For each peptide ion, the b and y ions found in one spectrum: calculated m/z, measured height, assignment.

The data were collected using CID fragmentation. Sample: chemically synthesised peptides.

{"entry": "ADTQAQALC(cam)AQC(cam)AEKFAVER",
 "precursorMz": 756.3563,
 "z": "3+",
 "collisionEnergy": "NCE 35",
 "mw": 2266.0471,
 "mass": [288.119, 304.162, 311.171, 375.219, 403.230, 416.178, 439.740, 474.267, 475.259, 487.215, 555.274, 615.273, 619.303, 621.336, 654.822, 686.310, 734.837, 749.430, 791.379, 799.394, 823.867, 826.898, 878.473, 897.401, 926.446, 932.919, 949.510, 959.425, 982.454, 990.475, 1030.462, 1040.999, 1098.512, 1109.541, 1158.521, 1237.599, 1308.636, 1318.551, 1468.667, 1518.631, 1581.751],
 "I": [32, 11, 12, 16, 9, 32, 6, 25, 17, 101, 77, 74, 63, 29, 255, 91, 473, 15, 461, 59, 22, 644, 8, 15, 999, 11, 14, 23, 41, 223, 13, 66, 20, 3, 33, 16, 7, 3, 1, 1, 4],
 "annotation": ["b(3)", "y(2)", "y(5)^2+", "y(6)^2+", "y(3)", "b(4)", "y(7)^2+", "y(4)", "y(8)^2+", "b(5)", "y(9)^2+", "b(6)", "y(10)^2+", "y(5)", "y(11)^2+", "b(7)", "y(12)^2+", "y(6)", "y(13)^2+", "b(8)", "b(15)^2+", "y(14)^2+", "y(7)", "b(16)^2+", "y(16)^2+", "b(17)^2+", "y(8)", "b(9)", "b(18)^2+", "y(17)^2+", "b(10)", "y(18)^2+", "y(19)^2+", "y(9)", "b(11)", "y(10)", "y(11)", "b(12)", "y(12)", "b(14)", "y(13)"]}

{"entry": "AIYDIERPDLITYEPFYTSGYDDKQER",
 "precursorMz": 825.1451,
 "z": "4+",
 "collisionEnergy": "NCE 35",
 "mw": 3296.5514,
 "mass": [264.128, 304.162, 318.482, 338.175, 348.192, 366.500, 400.183, 431.227, 432.220, 463.219, 477.220, 479.753, 503.560, 535.911, 537.267, 549.247, 560.315, 576.303, 578.925, 593.809, 599.770, 633.279, 650.351, 666.962, 675.342, 681.302, 700.875, 704.657, 705.345, 742.351, 754.836, 780.694, 782.406, 790.369, 803.363, 846.928, 861.446, 867.884, 895.454, 908.093, 949.416, 953.432, 958.499, 968.988, 998.806, 999.939, 1010.454, 1038.484, 1041.821, 1050.520, 1056.481, 1073.526, 1097.486, 1144.560, 1170.537, 1186.610, 1198.533, 1219.063, 1254.602, 1297.114, 1299.694, 1312.116, 1361.597, 1361.635, 1369.629, 1400.742, 1433.677, 1475.691, 1508.665, 1563.805, 1692.848, 1734.761],
 "I": [1, 3, 1, 2, 15, 3, 1, 14, 4, 52, 8, 6, 7, 86, 29, 18, 15, 56, 7, 100, 42, 27, 124, 117, 12, 35, 117, 28, 79, 10, 65, 15, 39, 45, 809, 24, 109, 332, 6, 555, 628, 10, 8, 37, 12, 999, 11, 17, 13, 17, 147, 45, 11, 23, 11, 130, 13, 20, 4, 2, 89, 1, 2, 2, 4, 17, 9, 3, 3, 5, 4, 1],
 "annotation": ["y(6)^3+", "y(2)", "y(7)^3+", "y(5)^2+", "b(3)", "y(9)^3+", "y(10)^3+", "b(7)^2+", "y(3)", "b(4)", "y(7)^2+", "b(8)^2+", "y(12)^3+", "y(13)^3+", "b(9)^2+", "y(9)^2+", "y(4)", "b(5)", "y(14)^3+", "b(10)^2+", "y(10)^2+", "y(15)^3+", "b(11)^2+", "y(16)^3+", "y(5)", "y(11)^2+", "b(12)^2+", "y(17)^3+", "b(6)", "y(18)^3+", "y(12)^2+", "y(19)^3+", "b(13)^2+", "y(6)", "y(13)^2+", "b(14)^2+", "b(7)", "y(14)^2+", "b(15)^2+", "y(22)^3+", "y(15)^2+", "y(7)", "b(8)", "b(16)^2+", "b(25)^3+", "y(16)^2+", "y(8)", "y(25)^3+", "b(26)^3+", "b(17)^2+", "y(17)^2+", "b(9)", "y(9)", "b(19)^2+", "y(19)^2+", "b(10)", "y(10)", "y(20)^2+", "b(21)^2+", "y(21)^2+", "b(11)", "b(22)^2+", "y(11)", "y(22)^2+", "b(23)^2+", "b(12)", "b(24)^2+", "y(24)^2+", "y(12)", "b(13)", "b(14)", "y(14)"]}

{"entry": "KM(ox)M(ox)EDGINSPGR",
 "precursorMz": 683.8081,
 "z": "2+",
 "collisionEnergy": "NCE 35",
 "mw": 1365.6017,
 "mass": [232.140, 276.138, 329.193, 408.204, 416.225, 423.173, 476.199, 530.268, 546.243, 552.216, 568.242, 619.761, 643.352, 667.243, 700.374, 724.264, 815.401, 837.348, 944.443, 951.391, 1038.423, 1091.479, 1192.497, 1238.514],
 "I": [7, 21, 104, 1, 71, 5, 2, 99, 8, 17, 5, 999, 343, 193, 361, 9, 101, 25, 68, 27, 36, 101, 8, 73],
 "annotation": ["y(2)", "b(2)", "y(3)", "y(8)^2+", "y(4)", "b(3)", "b(8)^2+", "y(5)", "y(10)^2+", "b(4)", "b(10)^2+", "y(11)^2+", "y(6)", "b(5)", "y(7)", "b(6)", "y(8)", "b(7)", "y(9)", "b(8)", "b(9)", "y(10)", "b(11)", "y(11)"]}

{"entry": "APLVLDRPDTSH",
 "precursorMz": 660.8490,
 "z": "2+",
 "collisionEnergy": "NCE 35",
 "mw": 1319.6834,
 "mass": [243.109, 282.181, 344.156, 356.672, 381.250, 383.235, 414.186, 459.183, 470.728, 489.274, 494.334, 520.262, 539.798, 556.236, 576.804, 583.314, 609.361, 625.330, 712.337, 765.462, 827.364, 862.515, 940.448, 977.541, 1039.517, 1078.589, 1152.601, 1165.621, 1249.654],
 "I": [47, 165, 212, 6, 222, 5, 3, 22, 38, 7, 134, 306, 7, 309, 332, 44, 411, 409, 683, 375, 594, 9, 999, 594, 378, 179, 184, 569, 6],
 "annotation": ["y(2)", "b(3)", "y(3)", "y(6)^2+", "b(4)", "b(7)^2+", "y(7)^2+", "y(4)", "y(8)^2+", "b(9)^2+", "b(5)", "y(9)^2+", "b(10)^2+", "y(5)", "y(10)^2+", "b(11)^2+", "b(6)", "y(11)^2+", "y(6)", "b(7)", "y(7)", "b(8)", "y(8)", "b(9)", "y(9)", "b(10)", "y(10)", "b(11)", "y(11)"]}

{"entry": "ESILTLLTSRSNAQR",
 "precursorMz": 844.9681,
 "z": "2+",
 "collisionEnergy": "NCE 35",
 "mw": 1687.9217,
 "mass": [303.178, 330.166, 374.215, 409.715, 443.250, 460.239, 488.258, 516.781, 544.298, 573.323, 575.290, 601.343, 623.847, 657.382, 658.364, 680.389, 693.883, 731.391, 736.931, 770.466, 780.447, 818.423, 871.513, 919.470, 958.546, 1032.554, 1114.647, 1145.639, 1201.679, 1246.686, 1315.722, 1359.770, 1386.759, 1472.854, 1514.817],
 "I": [33, 58, 59, 20, 40, 64, 117, 62, 47, 87, 363, 43, 127, 63, 33, 165, 42, 91, 144, 77, 999, 156, 21, 128, 30, 78, 192, 51, 70, 38, 114, 35, 142, 2, 580],
 "annotation": ["y(2)", "b(3)", "y(3)", "y(7)^2+", "b(4)", "y(8)^2+", "y(4)", "y(9)^2+", "b(5)", "y(10)^2+", "y(5)", "b(11)^2+", "y(11)^2+", "b(6)", "b(12)^2+", "y(12)^2+", "b(13)^2+", "y(6)", "y(13)^2+", "b(7)", "y(14)^2+", "y(7)", "b(8)", "y(8)", "b(9)", "y(9)", "b(10)", "y(10)", "b(11)", "y(11)", "b(12)", "y(12)", "b(13)", "y(13)", "b(14)"]}

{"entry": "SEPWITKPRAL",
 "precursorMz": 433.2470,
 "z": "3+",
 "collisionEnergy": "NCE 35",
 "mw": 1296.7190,
 "mass": [132.102, 180.124, 217.082, 228.650, 292.698, 314.135, 343.221, 359.240, 399.763, 421.724, 456.293, 470.250, 492.803, 541.329, 548.301, 584.388, 605.851, 613.298, 685.436, 714.346, 798.520, 842.441, 939.493, 984.599],
 "I": [3, 1, 769, 7, 5, 6, 21, 6, 26, 39, 99, 3, 40, 999, 2, 60, 34, 7, 20, 10, 18, 1, 1, 1],
 "annotation": ["y(1)", "y(3)^2+", "b(2)", "y(4)^2+", "y(5)^2+", "b(3)", "y(6)^2+", "y(3)", "y(7)^2+", "b(7)^2+", "y(4)", "b(8)^2+", "y(8)^2+", "y(9)^2+", "b(9)^2+", "y(5)", "y(10)^2+", "b(5)", "y(6)", "b(6)", "y(7)", "b(7)", "b(8)", "y(8)"]}

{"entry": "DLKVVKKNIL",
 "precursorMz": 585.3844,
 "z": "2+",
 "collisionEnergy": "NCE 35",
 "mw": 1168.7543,
 "mass": [229.118, 245.186, 278.179, 308.213, 342.226, 357.213, 359.229, 406.274, 407.281, 456.282, 463.295, 471.329, 487.324, 519.837, 527.871, 555.350, 615.419, 683.445, 714.487, 811.540, 813.556, 925.583, 941.651, 1038.667, 1054.735],
 "I": [14, 20, 1, 2, 5, 39, 7, 86, 14, 178, 154, 242, 81, 999, 358, 107, 110, 51, 258, 55, 262, 21, 33, 21, 1],
 "annotation": ["b(2)", "y(2)", "b(5)^2+", "y(5)^2+", "b(6)^2+", "b(3)", "y(3)", "b(7)^2+", "y(7)^2+", "b(4)", "b(8)^2+", "y(8)^2+", "y(4)", "b(9)^2+", "y(9)^2+", "b(5)", "y(5)", "b(6)", "y(6)", "b(7)", "y(7)", "b(8)", "y(8)", "b(9)", "y(9)"]}

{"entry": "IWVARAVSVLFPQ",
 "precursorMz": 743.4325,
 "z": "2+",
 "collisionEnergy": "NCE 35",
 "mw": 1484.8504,
 "mass": [244.129, 300.171, 391.198, 399.239, 442.261, 470.276, 504.282, 544.317, 548.337, 593.851, 603.350, 621.872, 626.377, 670.398, 686.890, 690.382, 697.414, 789.451, 796.483, 860.488, 883.515, 982.583, 1016.589, 1087.626, 1095.667, 1186.694, 1242.736, 1339.788, 1372.774],
 "I": [444, 4, 357, 3, 2, 2, 205, 3, 12, 3, 41, 39, 25, 43, 5, 148, 17, 6, 219, 8, 62, 503, 4, 12, 605, 12, 999, 7, 1],
 "annotation": ["y(2)", "b(2)", "y(3)", "b(3)", "b(8)^2+", "b(4)", "y(4)", "y(10)^2+", "b(10)^2+", "y(11)^2+", "y(5)", "b(11)^2+", "b(5)", "b(12)^2+", "y(12)^2+", "y(6)", "b(6)", "y(7)", "b(7)", "y(8)", "b(8)", "b(9)", "y(9)", "y(10)", "b(10)", "y(11)", "b(11)", "b(12)", "y(12)"]}

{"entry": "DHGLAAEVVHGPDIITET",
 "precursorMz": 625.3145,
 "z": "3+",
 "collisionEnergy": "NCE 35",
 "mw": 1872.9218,
 "mass": [212.103, 249.108, 253.093, 283.140, 310.115, 350.156, 397.196, 423.199, 446.730, 463.240, 491.746, 494.236, 515.259, 541.280, 543.770, 565.273, 576.324, 590.814, 649.810, 691.351, 694.315, 706.352, 726.372, 762.894, 782.914, 788.404, 793.384, 811.425, 813.418, 845.425, 877.939, 892.452, 982.484, 1029.511, 1081.552, 1086.533, 1180.621, 1411.696],
 "I": [2, 51, 132, 2, 23, 144, 13, 48, 24, 66, 17, 28, 140, 6, 92, 143, 27, 16, 181, 4, 39, 505, 4, 999, 3, 6, 58, 7, 737, 11, 825, 52, 21, 11, 4, 3, 1, 4],
 "annotation": ["b(4)^2+", "y(2)", "b(2)", "b(6)^2+", "b(3)", "y(3)", "b(8)^2+", "b(4)", "b(9)^2+", "y(4)", "y(9)^2+", "b(5)", "b(10)^2+", "y(10)^2+", "b(11)^2+", "b(6)", "y(5)", "y(11)^2+", "b(13)^2+", "y(6)", "b(7)", "b(14)^2+", "y(14)^2+", "b(15)^2+", "y(15)^2+", "y(7)", "b(8)", "y(16)^2+", "b(16)^2+", "y(8)", "b(17)^2+", "b(9)", "y(9)", "b(10)", "y(10)", "b(11)", "y(11)", "b(14)"]}

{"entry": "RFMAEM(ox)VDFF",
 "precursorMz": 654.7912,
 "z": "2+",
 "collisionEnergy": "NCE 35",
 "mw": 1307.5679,
 "mass": [304.177, 313.155, 318.152, 391.670, 428.182, 435.217, 441.204, 498.717, 506.254, 527.250, 572.252, 635.297, 674.285, 782.332, 803.328, 874.365, 881.401, 996.428, 1005.406, 1143.496],
 "I": [8, 149, 5, 32, 132, 9, 74, 221, 34, 78, 999, 7, 4, 203, 2, 18, 432, 525, 3, 144],
 "annotation": ["b(2)", "y(2)", "b(5)^2+", "b(6)^2+", "y(3)", "b(3)", "b(7)^2+", "b(8)^2+", "b(4)", "y(4)", "b(9)^2+", "b(5)", "y(5)", "b(6)", "y(6)", "y(7)", "b(7)", "b(8)", "y(8)", "b(9)"]}

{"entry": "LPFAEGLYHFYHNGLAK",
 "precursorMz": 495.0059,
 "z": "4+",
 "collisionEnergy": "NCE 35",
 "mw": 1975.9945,
 "mass": [147.113, 166.121, 211.144, 218.150, 251.653, 268.145, 317.168, 331.234, 358.213, 362.854, 388.255, 401.714, 417.209, 429.250, 454.903, 473.910, 475.248, 502.298, 514.764, 530.589, 540.604, 543.778, 549.597, 558.292, 589.626, 610.970, 615.314, 625.309, 639.357, 669.830, 681.851, 710.362, 728.398, 738.359, 774.883, 795.380, 802.421, 810.402, 880.433, 891.461, 949.489, 1086.548],
 "I": [4, 3, 64, 7, 12, 3, 7, 13, 18, 49, 38, 19, 35, 17, 53, 123, 90, 49, 30, 51, 175, 82, 22, 20, 999, 2, 26, 110, 15, 31, 30, 155, 23, 26, 272, 1, 16, 173, 4, 3, 10, 1],
 "annotation": ["y(1)", "y(3)^2+", "b(2)", "y(2)", "y(5)^2+", "y(7)^3+", "y(8)^3+", "y(3)", "b(3)", "y(9)^3+", "y(4)", "y(7)^2+", "y(10)^3+", "b(4)", "y(11)^3+", "y(12)^3+", "y(8)^2+", "y(5)", "b(9)^2+", "b(13)^3+", "y(14)^3+", "y(9)^2+", "b(14)^3+", "b(5)", "y(15)^3+", "b(16)^3+", "b(6)", "y(10)^2+", "y(6)", "b(11)^2+", "y(11)^2+", "y(12)^2+", "b(7)", "b(12)^2+", "y(13)^2+", "b(13)^2+", "y(7)", "y(14)^2+", "b(15)^2+", "b(8)", "y(8)", "y(9)"]}

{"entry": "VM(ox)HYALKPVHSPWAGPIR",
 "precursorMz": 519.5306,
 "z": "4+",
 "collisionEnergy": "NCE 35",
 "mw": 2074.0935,
 "mass": [175.119, 193.132, 221.642, 247.111, 257.161, 274.120, 287.155, 288.203, 309.639, 319.506, 350.200, 352.528, 366.181, 384.170, 385.256, 398.727, 406.224, 427.225, 430.228, 442.243, 442.277, 459.576, 478.755, 486.617, 510.296, 510.772, 513.314, 528.289, 545.282, 547.233, 560.307, 564.289, 564.651, 596.640, 596.818, 608.833, 610.337, 618.270, 634.335, 640.334, 659.349, 672.880, 688.861, 699.394, 729.422, 731.354, 764.941, 781.900, 796.446, 817.419, 845.930, 846.473, 859.449, 883.478, 956.502, 1020.537, 1055.571, 1192.630, 1216.659, 1279.662],
 "I": [34, 11, 32, 50, 34, 131, 2, 24, 18, 3, 23, 35, 21, 39, 117, 920, 64, 182, 90, 545, 545, 56, 39, 39, 621, 621, 999, 20, 203, 75, 32, 182, 182, 267, 267, 267, 790, 73, 37, 632, 313, 44, 27, 132, 54, 202, 24, 32, 116, 40, 31, 53, 19, 15, 3, 20, 1, 1, 1, 3],
 "annotation": ["y(1)", "y(3)^2+", "y(4)^2+", "b(2)", "y(5)^2+", "b(4)^2+", "b(7)^3+", "y(2)", "b(5)^2+", "b(8)^3+", "y(6)^2+", "b(9)^3+", "b(6)^2+", "b(3)", "y(3)", "y(7)^2+", "y(11)^3+", "b(11)^3+", "b(7)^2+", "y(8)^2+", "y(4)", "b(12)^3+", "b(8)^2+", "y(13)^3+", "y(14)^3+", "y(9)^2+", "y(5)", "b(9)^2+", "b(14)^3+", "b(4)", "y(10)^2+", "b(15)^3+", "y(15)^3+", "b(16)^3+", "b(10)^2+", "y(11)^2+", "y(16)^3+", "b(5)", "b(17)^3+", "b(11)^2+", "y(17)^3+", "y(12)^2+", "b(12)^2+", "y(6)", "y(13)^2+", "b(6)", "y(14)^2+", "b(13)^2+", "y(7)", "b(14)^2+", "b(15)^2+", "y(15)^2+", "b(7)", "y(8)", "b(8)", "y(9)", "b(9)", "b(10)", "y(11)", "b(11)"]}